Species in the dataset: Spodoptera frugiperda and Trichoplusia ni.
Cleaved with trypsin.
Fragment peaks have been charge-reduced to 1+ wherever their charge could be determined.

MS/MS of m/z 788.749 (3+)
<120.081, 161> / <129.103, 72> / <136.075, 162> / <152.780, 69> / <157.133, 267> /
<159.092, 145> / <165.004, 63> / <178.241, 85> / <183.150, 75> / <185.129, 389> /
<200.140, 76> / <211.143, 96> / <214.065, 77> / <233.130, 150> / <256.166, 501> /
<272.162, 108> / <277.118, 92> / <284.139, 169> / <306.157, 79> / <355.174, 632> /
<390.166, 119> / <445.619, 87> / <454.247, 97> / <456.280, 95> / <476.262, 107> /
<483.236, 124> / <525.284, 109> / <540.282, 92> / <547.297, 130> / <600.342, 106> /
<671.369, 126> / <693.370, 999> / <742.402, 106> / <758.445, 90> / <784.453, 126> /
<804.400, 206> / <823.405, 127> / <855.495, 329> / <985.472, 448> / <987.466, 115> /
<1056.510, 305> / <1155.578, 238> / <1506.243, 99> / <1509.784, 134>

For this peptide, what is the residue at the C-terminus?
Glutamine, i.e. Q.

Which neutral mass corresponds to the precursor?
By the relation M = (m/z − 1.00728) × 3, M is 2363.225 Da.

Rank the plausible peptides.
AIALSGSALAPWAVAYEPIQHAQ
Est. probability: 0.99
Other candidates: none in contention

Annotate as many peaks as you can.
m/z 136.08: Imm-Y
m/z 157.13: a2
m/z 159.09: Imm-W
m/z 183.15: PI-CO internal
m/z 185.13: b2
m/z 211.14: PI internal
m/z 256.17: b3
m/z 272.16: ALS internal
m/z 284.14: PW internal
m/z 355.17: y3
m/z 390.17: YEP internal
m/z 454.25: PWAV internal
m/z 456.28: b5
m/z 476.26: PIQH internal
m/z 483.24: y4
m/z 525.28: PWAVA internal
m/z 547.30: PIQHA internal
m/z 600.34: b7
m/z 671.37: b8
m/z 693.37: y6
m/z 784.45: b9
m/z 804.40: y7-H2O
m/z 855.50: b10
m/z 985.47: y8
m/z 1056.51: y9
m/z 1155.58: y10

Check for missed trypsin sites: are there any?
Missed sites: 0.